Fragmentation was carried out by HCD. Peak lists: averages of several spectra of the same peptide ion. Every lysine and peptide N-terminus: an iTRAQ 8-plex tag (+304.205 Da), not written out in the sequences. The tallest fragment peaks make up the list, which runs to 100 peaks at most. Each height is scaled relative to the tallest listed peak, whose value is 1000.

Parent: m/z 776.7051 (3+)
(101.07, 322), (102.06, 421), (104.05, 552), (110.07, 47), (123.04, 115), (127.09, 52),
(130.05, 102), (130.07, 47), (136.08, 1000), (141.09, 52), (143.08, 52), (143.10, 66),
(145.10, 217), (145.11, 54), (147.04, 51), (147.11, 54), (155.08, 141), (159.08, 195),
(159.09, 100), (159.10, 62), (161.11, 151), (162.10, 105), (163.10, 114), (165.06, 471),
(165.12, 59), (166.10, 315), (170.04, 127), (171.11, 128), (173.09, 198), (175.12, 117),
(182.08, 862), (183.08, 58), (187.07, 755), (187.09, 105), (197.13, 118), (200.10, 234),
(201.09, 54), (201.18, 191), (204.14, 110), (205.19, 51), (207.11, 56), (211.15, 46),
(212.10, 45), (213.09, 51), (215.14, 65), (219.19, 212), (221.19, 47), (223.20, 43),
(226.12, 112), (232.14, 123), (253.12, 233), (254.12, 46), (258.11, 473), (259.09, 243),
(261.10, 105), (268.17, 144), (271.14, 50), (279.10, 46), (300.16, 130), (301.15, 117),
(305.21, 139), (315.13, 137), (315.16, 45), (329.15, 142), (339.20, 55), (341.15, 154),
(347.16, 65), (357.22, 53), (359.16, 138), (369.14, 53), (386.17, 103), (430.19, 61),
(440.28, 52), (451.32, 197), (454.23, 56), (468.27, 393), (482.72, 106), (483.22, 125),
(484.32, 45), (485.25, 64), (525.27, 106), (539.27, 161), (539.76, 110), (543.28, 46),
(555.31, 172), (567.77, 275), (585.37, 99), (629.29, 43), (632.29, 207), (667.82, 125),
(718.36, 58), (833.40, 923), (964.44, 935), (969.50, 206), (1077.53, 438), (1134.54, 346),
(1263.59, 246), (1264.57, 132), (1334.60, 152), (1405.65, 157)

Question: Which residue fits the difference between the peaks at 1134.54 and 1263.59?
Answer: Subtraction gives 129.05, which matches the residue mass of glutamate (E) (129.04).

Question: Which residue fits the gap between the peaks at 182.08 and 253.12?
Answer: The distance between the peaks is 71.04, which fits the residue mass of alanine (A), 71.04.

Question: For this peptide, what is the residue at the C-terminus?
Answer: Tyrosine, written Y.

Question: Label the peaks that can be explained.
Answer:
182.08 → y1
253.12 → y2
468.27 → b1
555.31 → b2
718.36 → b3
833.40 → b4
964.44 → b5
1077.53 → b6
1134.54 → b7
1263.59 → b8
1334.60 → b9
1405.65 → b10
440.28 → a1
258.11 → internal GEA
271.14 → internal AQA
300.16 → internal LGE
315.13 → internal DAQ
329.15 → internal GEAA
357.22 → internal AALT
359.16 → internal TAAD
386.17 → internal ADAQ
101.07 → imm. Q
102.06 → imm. E
104.05 → imm. M
136.08 → imm. Y
305.21 → intact tag
254.12 → y2 isotope

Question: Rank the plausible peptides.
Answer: {"YSYDMLGEAALTAADAQAY": "99%"}

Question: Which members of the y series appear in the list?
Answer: y1 and y2.

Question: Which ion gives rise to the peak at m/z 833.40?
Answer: Ion: b4. m/z: 833.40. Corresponds to the first 4 residues (YSYD), charge 1+.

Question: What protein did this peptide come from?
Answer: Bifunctional protein PutA (putA, P09546), residues 282 to 300.